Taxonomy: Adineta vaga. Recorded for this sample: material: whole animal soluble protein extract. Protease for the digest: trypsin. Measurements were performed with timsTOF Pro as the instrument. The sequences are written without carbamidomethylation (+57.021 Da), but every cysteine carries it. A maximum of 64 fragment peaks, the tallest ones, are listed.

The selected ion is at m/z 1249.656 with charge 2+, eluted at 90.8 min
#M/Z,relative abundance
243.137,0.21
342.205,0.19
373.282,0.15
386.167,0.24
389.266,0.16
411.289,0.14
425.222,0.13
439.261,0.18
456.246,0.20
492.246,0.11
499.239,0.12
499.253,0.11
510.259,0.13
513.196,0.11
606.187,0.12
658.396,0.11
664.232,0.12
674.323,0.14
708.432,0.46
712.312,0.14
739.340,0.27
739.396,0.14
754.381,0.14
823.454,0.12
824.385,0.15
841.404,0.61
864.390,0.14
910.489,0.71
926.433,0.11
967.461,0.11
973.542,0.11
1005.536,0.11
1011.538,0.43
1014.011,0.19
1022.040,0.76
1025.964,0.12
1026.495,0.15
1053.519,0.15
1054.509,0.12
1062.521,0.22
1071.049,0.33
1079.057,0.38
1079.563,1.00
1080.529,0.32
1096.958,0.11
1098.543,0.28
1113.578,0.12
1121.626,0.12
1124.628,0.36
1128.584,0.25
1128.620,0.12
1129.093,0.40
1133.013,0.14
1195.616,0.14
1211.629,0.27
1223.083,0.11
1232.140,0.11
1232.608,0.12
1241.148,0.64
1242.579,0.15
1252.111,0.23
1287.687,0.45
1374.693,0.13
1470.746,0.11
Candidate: EIVNPSNSGSLLYLTSDSTFLIK
Reliability: possible, 50%
Other possibilities: EIVNPSNSGSLLYLTSDSTFIIK - possible, 50%
Mass alone cannot separate the I and L versions.
Marked peaks (first sequence): 243.137: b2+, 342.205: b3+, 373.282: y3+, 386.167: int. PSNS, 456.246: b4+, 708.432: y6+, 754.381: b7+, 823.454: y7+, 824.385: b8-NH3+, 841.404: b8+, 910.489: y8+, 967.461: b10-H2O+, 1011.538: y9+, 1022.040: y19++, 1079.057: y20++, 1080.529: b11-H2O+, 1098.543: b11+, 1124.628: y10+, 1128.584: y21++, 1129.093: y21++ M+1, 1211.629: b12+, 1241.148: precursor-NH3++, 1287.687: y11+, 1374.693: b13+, 1470.746: b14-NH3+